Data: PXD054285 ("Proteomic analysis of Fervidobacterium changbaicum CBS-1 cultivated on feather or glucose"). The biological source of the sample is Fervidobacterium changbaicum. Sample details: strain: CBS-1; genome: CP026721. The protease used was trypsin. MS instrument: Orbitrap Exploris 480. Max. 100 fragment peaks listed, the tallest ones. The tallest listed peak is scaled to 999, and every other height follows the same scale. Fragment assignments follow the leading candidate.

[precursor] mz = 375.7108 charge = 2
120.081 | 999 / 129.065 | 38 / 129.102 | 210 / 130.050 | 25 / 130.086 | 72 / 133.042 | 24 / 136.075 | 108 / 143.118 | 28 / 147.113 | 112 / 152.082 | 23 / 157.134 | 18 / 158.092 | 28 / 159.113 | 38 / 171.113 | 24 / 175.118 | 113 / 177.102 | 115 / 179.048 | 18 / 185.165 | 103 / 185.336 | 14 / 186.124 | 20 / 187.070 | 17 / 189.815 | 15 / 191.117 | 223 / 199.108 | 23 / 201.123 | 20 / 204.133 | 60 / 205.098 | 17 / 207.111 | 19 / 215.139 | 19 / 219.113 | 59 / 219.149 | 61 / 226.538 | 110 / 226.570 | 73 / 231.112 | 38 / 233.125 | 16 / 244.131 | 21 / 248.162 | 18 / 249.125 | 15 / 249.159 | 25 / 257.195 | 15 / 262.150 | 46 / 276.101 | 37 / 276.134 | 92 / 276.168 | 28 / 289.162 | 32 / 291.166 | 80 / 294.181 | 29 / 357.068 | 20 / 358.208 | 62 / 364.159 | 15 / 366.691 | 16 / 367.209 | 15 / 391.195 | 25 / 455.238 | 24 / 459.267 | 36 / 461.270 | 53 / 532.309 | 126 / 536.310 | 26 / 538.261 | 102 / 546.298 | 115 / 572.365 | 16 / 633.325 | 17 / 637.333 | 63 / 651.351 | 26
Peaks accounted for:
120.081 → immonium F
129.065 → int. AG
129.102 → y1-H2O
130.086 → y1-NH3
143.118 → int. GL-CO
147.113 → y1
171.113 → int. GL
186.124 → y2-H2O
191.117 → a2
201.123 → int. LS
204.133 → y2
219.113 → b2
276.134 → int. FAG
291.166 → y3
461.270 → y5
532.309 → y6
Suggested sequence: AFAGLSGK
Confidence in the match: confident, 98%
Chemical formula: C34H55N9O10; Bond coverage: 5 of 7; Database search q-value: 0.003; Taxon: Fervidobacterium changbaicum